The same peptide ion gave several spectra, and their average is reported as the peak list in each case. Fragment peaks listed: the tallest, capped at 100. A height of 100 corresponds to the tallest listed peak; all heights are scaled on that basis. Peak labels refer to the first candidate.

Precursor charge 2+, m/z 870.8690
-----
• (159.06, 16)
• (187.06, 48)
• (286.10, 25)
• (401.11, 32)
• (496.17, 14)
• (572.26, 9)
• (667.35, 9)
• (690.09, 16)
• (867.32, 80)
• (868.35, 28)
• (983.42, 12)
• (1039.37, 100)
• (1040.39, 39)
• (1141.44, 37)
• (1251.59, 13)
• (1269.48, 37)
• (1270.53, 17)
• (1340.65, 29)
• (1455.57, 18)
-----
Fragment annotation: [(159.06, "a2"), (187.06, "b2"), (286.10, "b3"), (401.11, "b4"), (867.32, "y8"), (868.35, "y8+i"), (1039.37, "y10"), (1040.39, "y10+i"), (1251.59, "y12-18"), (1269.48, "y12"), (1270.53, "y12+i"), (1340.65, "y13"), (1455.57, "y14")]
Shortlist: {"ADVDAETGDGGSFSEQR": "probable"}
Share of listed intensity explained: 83%
Backbone bonds with an ion: 6 of 16
Order not shown by the fragments: A1-D2, E6-T7, G8-D9, G10-R17

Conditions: The sample originates from Zea mays. Peptide fragmentation: HCD. MS2 resolution: low (0.5 m/z tolerance).